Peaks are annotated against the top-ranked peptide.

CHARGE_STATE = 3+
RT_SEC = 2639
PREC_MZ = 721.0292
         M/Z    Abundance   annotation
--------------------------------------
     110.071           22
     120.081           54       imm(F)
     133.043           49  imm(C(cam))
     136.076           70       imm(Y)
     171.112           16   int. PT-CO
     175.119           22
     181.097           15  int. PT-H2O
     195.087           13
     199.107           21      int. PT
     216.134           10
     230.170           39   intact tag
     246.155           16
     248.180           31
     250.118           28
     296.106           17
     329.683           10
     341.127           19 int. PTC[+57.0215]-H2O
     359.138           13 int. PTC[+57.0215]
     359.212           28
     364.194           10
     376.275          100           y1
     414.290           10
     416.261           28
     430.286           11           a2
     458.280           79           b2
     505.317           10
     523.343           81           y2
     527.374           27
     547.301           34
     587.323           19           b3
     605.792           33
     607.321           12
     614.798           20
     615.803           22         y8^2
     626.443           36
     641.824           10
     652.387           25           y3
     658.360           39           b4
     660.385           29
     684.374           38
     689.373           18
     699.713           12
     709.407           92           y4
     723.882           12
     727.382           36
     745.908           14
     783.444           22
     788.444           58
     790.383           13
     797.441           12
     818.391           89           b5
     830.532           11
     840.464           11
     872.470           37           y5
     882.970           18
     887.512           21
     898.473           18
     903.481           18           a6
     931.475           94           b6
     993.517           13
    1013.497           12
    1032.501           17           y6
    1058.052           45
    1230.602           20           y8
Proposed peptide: [+229.1629]-IDEAC[+57.0215]LPTC[+57.0215]YGEFK[+229.1629] (confident, 99%)
Modifications: a TMT 6/10/11-plex tag on the N-terminus, carbamidomethylation on C5, carbamidomethylation on C9 and a TMT 6/10/11-plex tag on K14; Chemical formula: C90[13C]8H151N19[15N]2O29S2; Calculated monoisotopic mass: 2160.0637 Da; Bonds covered: 11 of 13; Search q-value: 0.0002; Protein's organism: Oceanidesulfovibrio marinus

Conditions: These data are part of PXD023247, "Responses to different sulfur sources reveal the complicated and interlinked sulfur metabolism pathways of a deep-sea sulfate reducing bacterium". Source species: Oceanidesulfovibrio marinus. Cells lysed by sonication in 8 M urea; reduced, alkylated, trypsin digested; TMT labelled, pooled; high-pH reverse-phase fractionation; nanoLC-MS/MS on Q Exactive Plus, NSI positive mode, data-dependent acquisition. Sample conditions: run type: fraction series; strain: CS1; material: cells. Protease: trypsin. Peptides were fragmented with HCD and the spectra were recorded on Q Exactive Plus.